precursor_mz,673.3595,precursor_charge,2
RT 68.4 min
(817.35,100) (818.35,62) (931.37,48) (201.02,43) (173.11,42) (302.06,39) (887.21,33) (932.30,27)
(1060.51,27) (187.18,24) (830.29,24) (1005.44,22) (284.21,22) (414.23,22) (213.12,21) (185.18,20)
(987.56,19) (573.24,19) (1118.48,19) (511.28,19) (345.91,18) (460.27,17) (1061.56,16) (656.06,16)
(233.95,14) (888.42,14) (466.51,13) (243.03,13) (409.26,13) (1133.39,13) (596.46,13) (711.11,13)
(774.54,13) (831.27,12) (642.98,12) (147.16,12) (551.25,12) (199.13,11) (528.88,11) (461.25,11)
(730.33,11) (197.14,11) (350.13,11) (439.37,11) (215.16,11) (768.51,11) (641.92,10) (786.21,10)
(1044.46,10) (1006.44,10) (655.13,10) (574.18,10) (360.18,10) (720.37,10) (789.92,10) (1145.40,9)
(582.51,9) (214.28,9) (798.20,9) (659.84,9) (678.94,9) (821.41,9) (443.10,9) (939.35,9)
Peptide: AETLNPFLNAQK
Match confidence: high, 99%
Could also be: none close
Modifications: none | Elemental formula: C60H96N16O19 | Cleavages seen: 8 of 11 | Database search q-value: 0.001 | Protein: Glutamate dehydrogenase (gluD, D6GU59) | Location: 2-13
Assignments:
(817.35,100)(y7) (818.35,62)(y7+i) (931.37,48)(y8) (201.02,43)(b2) (173.11,42)(a2) (302.06,39)(b3) (887.21,33)(?) (932.30,27)(y8+i)
(1060.51,27)(?) (187.18,24)(?) (830.29,24)(?) (1005.44,22)(?) (284.21,22)(?) (414.23,22)(?) (213.12,21)(?) (185.18,20)(?)
(987.56,19)(?) (573.24,19)(y5) (1118.48,19)(?) (511.28,19)(?) (345.91,18)(?) (460.27,17)(y4) (1061.56,16)(?) (656.06,16)(?)
(233.95,14)(?) (888.42,14)(?) (466.51,13)(?) (243.03,13)(?) (409.26,13)(y7(2+)) (1133.39,13)(?) (596.46,13)(?) (711.11,13)(?)
(774.54,13)(?) (831.27,12)(?) (642.98,12)(?) (147.16,12)(y1) (551.25,12)(?) (199.13,11)(?) (528.88,11)(?) (461.25,11)(?)
(730.33,11)(?) (197.14,11)(?) (350.13,11)(?) (439.37,11)(?) (215.16,11)(?) (768.51,11)(?) (641.92,10)(?) (786.21,10)(?)
(1044.46,10)(y9) (1006.44,10)(?) (655.13,10)(?) (574.18,10)(y5+i) (360.18,10)(?) (720.37,10)(y6) (789.92,10)(?) (1145.40,9)(?)
(582.51,9)(?) (214.28,9)(?) (798.20,9)(?) (659.84,9)(?) (678.94,9)(?) (821.41,9)(?) (443.10,9)(y4-17) (939.35,9)(?)

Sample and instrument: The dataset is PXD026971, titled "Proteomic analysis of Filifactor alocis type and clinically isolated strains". Origin (species): Filifactor alocis. Sample details: material: cells; medium: fastidious anaerobe agar; time: 3 days; extract: tryptic digest (PreOmics iST). The peptides come from proteins digested with trypsin. Spectra were recorded on Orbitrap Fusion using HCD fragmentation. Expect fragment mass errors of up to 0.5 m/z.